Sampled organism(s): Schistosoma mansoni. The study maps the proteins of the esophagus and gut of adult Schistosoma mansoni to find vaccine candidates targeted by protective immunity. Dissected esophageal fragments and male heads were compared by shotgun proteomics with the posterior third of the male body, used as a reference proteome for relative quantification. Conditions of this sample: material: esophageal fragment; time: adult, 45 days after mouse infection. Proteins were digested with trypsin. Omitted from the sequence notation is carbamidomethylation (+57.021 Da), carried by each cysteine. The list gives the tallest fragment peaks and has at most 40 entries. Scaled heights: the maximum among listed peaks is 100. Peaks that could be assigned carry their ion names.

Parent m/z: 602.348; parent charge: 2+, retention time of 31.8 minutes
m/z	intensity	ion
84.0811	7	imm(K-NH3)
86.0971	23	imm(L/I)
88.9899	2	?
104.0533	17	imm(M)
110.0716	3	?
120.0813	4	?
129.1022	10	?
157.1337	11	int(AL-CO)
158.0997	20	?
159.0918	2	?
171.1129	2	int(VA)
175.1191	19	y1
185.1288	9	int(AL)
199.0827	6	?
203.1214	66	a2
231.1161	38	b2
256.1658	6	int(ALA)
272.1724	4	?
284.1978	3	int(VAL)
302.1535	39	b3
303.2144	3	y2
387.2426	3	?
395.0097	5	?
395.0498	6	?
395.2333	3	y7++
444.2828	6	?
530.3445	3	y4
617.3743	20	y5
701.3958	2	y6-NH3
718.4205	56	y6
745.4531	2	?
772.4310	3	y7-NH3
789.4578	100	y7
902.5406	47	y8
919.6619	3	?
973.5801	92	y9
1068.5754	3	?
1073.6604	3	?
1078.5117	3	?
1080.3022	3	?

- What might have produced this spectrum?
  #1 MVALATSNLKR (almost certain, 99%)

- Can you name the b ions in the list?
  b2 and b3.

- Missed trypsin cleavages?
  No cut occurred after K10, so the count is 1.